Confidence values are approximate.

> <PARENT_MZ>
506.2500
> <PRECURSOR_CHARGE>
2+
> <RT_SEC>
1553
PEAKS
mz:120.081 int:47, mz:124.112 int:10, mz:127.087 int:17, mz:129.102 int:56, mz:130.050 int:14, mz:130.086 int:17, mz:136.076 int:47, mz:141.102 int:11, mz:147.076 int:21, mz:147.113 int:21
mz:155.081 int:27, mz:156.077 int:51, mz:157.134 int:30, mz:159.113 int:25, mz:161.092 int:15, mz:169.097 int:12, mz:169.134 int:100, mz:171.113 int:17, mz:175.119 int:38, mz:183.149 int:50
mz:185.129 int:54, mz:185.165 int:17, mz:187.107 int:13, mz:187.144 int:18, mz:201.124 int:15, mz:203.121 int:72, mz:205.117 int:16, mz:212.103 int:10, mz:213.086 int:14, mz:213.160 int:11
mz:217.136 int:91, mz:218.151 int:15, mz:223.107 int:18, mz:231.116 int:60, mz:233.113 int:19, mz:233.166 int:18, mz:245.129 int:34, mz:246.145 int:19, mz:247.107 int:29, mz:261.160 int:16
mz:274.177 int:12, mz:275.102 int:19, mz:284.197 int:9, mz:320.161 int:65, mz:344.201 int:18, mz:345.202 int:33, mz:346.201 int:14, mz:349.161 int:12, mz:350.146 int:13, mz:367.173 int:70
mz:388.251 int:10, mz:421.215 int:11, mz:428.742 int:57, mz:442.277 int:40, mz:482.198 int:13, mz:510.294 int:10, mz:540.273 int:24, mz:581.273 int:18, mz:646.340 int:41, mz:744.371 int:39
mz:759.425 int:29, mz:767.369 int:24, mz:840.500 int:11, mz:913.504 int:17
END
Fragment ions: 156.08 y1 | 367.17 y3 | 482.20 y4 | 581.27 y5 | 767.37 y7 | 245.13 b2 | 349.16 y3-H2O | 350.15 y3-NH3 | 217.14 a2
Candidates, best first:
* IMSVVDPNH (99%)
Chemical formula: C43H70N12O14S; Calculated monoisotopic mass: 1010.4855 Da; Cleavages seen: 5 of 8; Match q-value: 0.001; Protein match: Alpha-actinin-4 (Actn4, P57780); Position in protein: 815-823; Taxon: Mus musculus; Precursor neutral mass: 1010.485 Da; Residues the ladder does not order: I1-M2, S3-V4, P7-N8

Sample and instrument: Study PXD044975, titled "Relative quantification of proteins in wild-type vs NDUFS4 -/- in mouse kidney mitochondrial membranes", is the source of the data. Species: Mus musculus. Sample details: material: kidney mitochondrial membranes; genotype: Ndufs4 knockout (-/-); health: Leigh syndrome model; time: age 4-5 weeks. Protease used: trypsin. Run on Q Exactive HF, fragmented with HCD.